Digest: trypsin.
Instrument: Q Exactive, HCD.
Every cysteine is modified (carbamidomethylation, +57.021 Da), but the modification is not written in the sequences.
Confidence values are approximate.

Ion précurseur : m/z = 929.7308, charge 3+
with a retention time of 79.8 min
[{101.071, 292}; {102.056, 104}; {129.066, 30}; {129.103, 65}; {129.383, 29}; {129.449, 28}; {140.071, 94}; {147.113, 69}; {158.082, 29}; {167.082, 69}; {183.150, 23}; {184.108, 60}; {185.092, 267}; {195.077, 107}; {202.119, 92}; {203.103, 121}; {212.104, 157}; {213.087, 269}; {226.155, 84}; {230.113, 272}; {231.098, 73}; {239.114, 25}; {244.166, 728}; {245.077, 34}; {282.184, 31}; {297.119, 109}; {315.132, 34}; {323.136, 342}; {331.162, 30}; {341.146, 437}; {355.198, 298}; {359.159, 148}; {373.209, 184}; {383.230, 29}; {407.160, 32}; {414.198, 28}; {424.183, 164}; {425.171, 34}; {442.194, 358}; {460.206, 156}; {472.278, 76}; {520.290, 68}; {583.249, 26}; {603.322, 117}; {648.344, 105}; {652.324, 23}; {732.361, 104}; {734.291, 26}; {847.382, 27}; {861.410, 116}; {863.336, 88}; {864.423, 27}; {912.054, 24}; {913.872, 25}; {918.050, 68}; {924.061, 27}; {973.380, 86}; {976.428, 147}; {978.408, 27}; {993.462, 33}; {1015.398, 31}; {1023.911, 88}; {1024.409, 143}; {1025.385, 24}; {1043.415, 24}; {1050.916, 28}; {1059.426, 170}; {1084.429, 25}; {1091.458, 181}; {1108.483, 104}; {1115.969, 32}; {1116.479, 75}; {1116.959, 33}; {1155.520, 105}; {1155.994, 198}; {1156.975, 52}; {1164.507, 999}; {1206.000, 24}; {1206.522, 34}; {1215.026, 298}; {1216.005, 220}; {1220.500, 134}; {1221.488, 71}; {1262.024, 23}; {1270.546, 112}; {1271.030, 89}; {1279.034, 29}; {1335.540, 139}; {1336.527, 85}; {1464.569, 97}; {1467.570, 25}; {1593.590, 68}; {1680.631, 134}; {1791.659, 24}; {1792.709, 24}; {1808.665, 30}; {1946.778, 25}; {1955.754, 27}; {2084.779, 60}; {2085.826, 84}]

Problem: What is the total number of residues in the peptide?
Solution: 24 residues.

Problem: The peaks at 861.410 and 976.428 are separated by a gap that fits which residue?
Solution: Difference 115.018, in line with aspartate (D) (residue mass 115.027).

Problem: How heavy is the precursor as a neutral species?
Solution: M = (m/z − 1.00728) × 3 = 2786.171 Da.

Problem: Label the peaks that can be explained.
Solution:
ion	m/z
y20^2+	1164.507
y2	244.166
b3-H2O	341.146
b4-H2O	442.194
y3-H2O	355.198
y21^2+	1215.026
Q immonium	101.071
int. TQ	230.113
b2-H2O	213.087
y20-NH3^2+	1155.994
y3	373.209
y9	1091.458
y18^2+	1059.426
int. TQ-H2O	212.104
b4	460.206
b3	359.159
y8	976.428
y17^2+ iso1	1024.409
y11	1335.540
y14	1680.631
y10	1220.500
a2	203.103
y5	603.322
y7	861.410
y22-NH3^2+	1270.546
int. PLATHQ	648.344
a1	102.056
y6	732.361
y12	1464.569
int. TQ-CO	202.119
y17^2+	1023.911
y16^2+	973.380
y2-H2O	226.155
y4	472.278
y19^2+ iso1	1116.479
b2	231.098
y1	147.113
y13	1593.590
int. PLATH	520.290
y1-H2O	129.103
y21-NH3^2+	1206.522
int. ED	245.077
y19^2+	1115.969
y17-NH3^2+	1015.398
int. PLA	282.184
a3	331.162
y22^2+	1279.034
int. TPLA	383.230
y18-NH3^2+	1050.916
precursor-NH3^3+	924.061
b19-NH3^2+	1084.429
int. TH	239.114
y21-H2O^2+	1206.000
y15-NH3	1791.659
b6-H2O	652.324

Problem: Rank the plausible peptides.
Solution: {"ETQTPLATHQSEEDEDDEEMVEPK": "99%"}